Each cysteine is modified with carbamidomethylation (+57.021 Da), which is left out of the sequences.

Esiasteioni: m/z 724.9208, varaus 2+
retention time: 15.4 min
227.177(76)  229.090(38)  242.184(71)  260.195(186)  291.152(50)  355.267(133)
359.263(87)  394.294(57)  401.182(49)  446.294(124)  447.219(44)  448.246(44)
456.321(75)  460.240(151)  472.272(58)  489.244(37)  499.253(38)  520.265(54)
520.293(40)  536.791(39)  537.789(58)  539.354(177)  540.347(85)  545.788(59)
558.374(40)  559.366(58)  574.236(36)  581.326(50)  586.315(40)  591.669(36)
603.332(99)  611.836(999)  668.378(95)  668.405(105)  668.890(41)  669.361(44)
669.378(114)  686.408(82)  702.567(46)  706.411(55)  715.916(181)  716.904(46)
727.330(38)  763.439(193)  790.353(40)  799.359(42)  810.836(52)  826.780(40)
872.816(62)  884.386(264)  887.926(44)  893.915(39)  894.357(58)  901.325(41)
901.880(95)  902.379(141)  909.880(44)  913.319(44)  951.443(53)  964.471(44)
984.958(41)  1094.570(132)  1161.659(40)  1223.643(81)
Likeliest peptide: IIKTTEGPYSVLK - 0.99
Monoisotopic mass: 1447.8286 Da | Error: -1.1 ppm | Matched intensity: 60% | Backbone bonds with an ion: 9 of 12 | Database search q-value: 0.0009 | From protein: photosystem I (psaB, D9IXI4) | Residues: 179-191 | Order not fixed by the main ion series: T5-E6, P8-Y9, L12-K13
Fragment annotation:
227.177: b2
242.184: y2-H2O
260.195: y2
355.267: b3
359.263: y3
446.294: y4
456.321: b4
460.240: internal KTTE
536.791: b10-H2O^2
539.354: b5-H2O
540.347: b5-NH3
545.788: b10^2
586.315: b11-H2O^2
603.332: y11-NH3^2
611.836: y11^2
668.378: y12^2
668.405: b6-H2O
669.378: b6-NH3
686.408: b6
706.411: y6
715.916: precursor-H2O^2
763.439: y7
1094.570: y10

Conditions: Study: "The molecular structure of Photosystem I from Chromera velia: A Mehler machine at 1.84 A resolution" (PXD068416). The sample was sourced from Chromera velia. Experimental condition: extract: in-gel tryptic digest. Digestion protease: trypsin. What were the spectra measured on? timsTOF SCP.